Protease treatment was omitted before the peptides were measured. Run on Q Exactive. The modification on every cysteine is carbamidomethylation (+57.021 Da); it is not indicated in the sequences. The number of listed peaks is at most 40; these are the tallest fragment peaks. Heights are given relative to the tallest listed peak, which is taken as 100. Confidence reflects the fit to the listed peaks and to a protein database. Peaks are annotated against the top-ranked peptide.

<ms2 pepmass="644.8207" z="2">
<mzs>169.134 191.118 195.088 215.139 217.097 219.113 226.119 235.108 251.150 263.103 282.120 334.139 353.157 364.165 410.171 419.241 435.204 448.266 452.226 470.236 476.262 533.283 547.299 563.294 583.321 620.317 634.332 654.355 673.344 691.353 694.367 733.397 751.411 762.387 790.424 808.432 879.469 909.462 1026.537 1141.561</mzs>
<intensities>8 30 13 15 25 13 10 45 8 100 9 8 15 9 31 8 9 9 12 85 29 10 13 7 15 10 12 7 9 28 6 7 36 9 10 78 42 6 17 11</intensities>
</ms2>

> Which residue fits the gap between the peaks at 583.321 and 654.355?
Taking the difference yields 71.034, in agreement with alanine (A), residue mass 71.037.

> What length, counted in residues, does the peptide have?
13 amino acid residues.

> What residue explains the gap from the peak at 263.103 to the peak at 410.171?
With a residue mass of 147.068, phenylalanine (F) matches the gap of 147.068.

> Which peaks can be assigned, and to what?
internal FA-CO at 191.118 | internal HG at 195.088 | internal FA at 219.113 | internal AGP at 226.119 | a2 at 235.108 | internal IH at 251.150 | b2 at 263.103 | internal HGS at 282.120 | internal DFA at 334.139 | internal HGSA at 353.157 | b3 at 410.171 | internal PAIH at 419.241 | y5-H2O at 452.226 | y5 at 470.236 | internal PAIHG at 476.262 | internal PAIHGS at 563.294 | y6 at 583.321 | y7 at 654.355 | y8-H2O at 733.397 | y8 at 751.411 | y9-H2O at 790.424 | y9 at 808.432 | y10 at 879.469 | y11 at 1026.537 | y12 at 1141.561

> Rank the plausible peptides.
FDFAGPAIHGSAV 99%